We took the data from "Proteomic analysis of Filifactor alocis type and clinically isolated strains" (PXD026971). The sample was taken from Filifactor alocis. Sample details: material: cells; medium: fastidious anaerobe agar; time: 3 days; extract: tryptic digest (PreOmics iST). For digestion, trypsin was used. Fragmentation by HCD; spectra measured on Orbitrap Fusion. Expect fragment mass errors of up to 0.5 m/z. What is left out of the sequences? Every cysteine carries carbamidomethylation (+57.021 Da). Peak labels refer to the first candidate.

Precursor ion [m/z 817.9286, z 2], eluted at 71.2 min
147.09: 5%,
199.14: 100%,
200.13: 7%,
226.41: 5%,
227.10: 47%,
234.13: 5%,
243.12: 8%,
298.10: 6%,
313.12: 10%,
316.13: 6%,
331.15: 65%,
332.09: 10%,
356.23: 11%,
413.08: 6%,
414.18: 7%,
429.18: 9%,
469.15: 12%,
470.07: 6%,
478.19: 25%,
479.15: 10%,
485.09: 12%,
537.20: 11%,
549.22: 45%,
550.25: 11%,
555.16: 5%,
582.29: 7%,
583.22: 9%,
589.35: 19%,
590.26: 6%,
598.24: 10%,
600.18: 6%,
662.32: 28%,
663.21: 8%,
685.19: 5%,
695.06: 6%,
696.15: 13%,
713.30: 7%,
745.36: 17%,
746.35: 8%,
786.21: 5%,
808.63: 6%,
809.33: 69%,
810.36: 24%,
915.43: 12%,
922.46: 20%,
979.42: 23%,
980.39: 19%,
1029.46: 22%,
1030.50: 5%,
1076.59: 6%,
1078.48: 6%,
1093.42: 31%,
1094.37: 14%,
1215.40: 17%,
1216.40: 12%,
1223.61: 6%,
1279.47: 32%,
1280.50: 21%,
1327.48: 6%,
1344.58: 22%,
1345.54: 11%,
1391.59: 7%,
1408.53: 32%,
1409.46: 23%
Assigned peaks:
- 147.09: y1
- 199.14: a2
- 227.10: b2
- 234.13: y2
- 313.12: y3-H2O
- 331.15: y3
- 356.23: b3
- 413.08: b4
- 478.19: y4
- 479.15: y4 13C
- 549.22: y5
- 550.25: y5 13C
- 662.32: y6
- 663.21: y6 13C
- 685.19: a7
- 713.30: b7
- 809.33: y7
- 810.36: y7 13C
- 922.46: y8
- 979.42: y9
- 1076.59: y10-NH3
- 1093.42: y10
- 1094.37: y10 13C
- 1279.47: y12
- 1280.50: y12 13C
- 1391.59: y13-NH3
- 1408.53: y13
- 1409.46: y13 13C
ID: LIEGENGLFIAM[+15.9949]PSK (almost certain, 99%)
Modifications: oxidation on M12
Calculated monoisotopic mass: 1633.8385 Da
Mass error: +2.5 ppm
Share of listed intensity explained: 66%
Protein: Stage V sporulation protein G (HMPREF0389_00589, D6GSN1)
Residues: 29-43